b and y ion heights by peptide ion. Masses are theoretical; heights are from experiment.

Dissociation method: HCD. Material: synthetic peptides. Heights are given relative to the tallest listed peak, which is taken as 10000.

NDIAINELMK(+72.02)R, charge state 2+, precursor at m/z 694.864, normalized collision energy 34
175.119:8838 "y(1)"
230.077:6509 "b(2)"
343.161:8062 "b(3)"
375.235:2175 "y(2)"
414.198:2988 "b(4)"
506.276:1333 "y(3)"
619.360:2966 "y(4)"
748.402:1729 "y(5)"
862.445:9277 "y(6)"
975.529:5996 "y(7)"
1046.566:10000 "y(8)"
1159.650:2146 "y(9)"

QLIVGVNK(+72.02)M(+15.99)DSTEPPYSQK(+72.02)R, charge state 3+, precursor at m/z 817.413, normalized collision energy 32
175.119:1488 "y(1)"
242.150:1613 "b(2)"
355.234:2203 "b(3)"
375.235:211 "y(2)"
425.725:2301 "y(6)++"
454.302:967 "b(4)"
462.779:124 "b(8)++"
474.251:10000 "y(7)++"
503.294:267 "y(3)"
511.324:421 "b(5)"
590.326:1592 "y(4)"
637.326:27 "b(11)++"
687.850:93 "b(12)++"
724.435:179 "b(7)"
753.389:529 "y(5)"
800.898:110 "b(14)++"
850.442:2335 "y(6)"
924.551:212 "b(8)"
947.495:6465 "y(7)"
970.457:61 "y(15)++"
1038.501:278 "b(18)++"
1071.587:328 "b(9)"
1076.537:144 "y(8)"
1161.586:1416 "y(19)++"
1177.585:328 "y(9)"
1264.617:29 "y(10)"
1379.644:57 "y(11)"
1503.736:100 "b(13)"

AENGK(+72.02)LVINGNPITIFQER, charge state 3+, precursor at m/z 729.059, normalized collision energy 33
175.119:2052 "y(1)"
201.087:985 "b(2)"
304.162:516 "y(2)"
343.179:982 "b(6)++"
397.214:308 "y(6)++"
432.220:942 "y(3)"
502.282:822 "y(8)++"
579.289:3838 "y(4)"
692.373:2490 "y(5)"
793.420:10000 "y(6)"
906.504:1943 "y(7)"
907.512:530 "y(15)++"
1003.557:5449 "y(8)"
1117.600:915 "y(9)"
1174.621:424 "y(10)"
1288.664:349 "y(11)"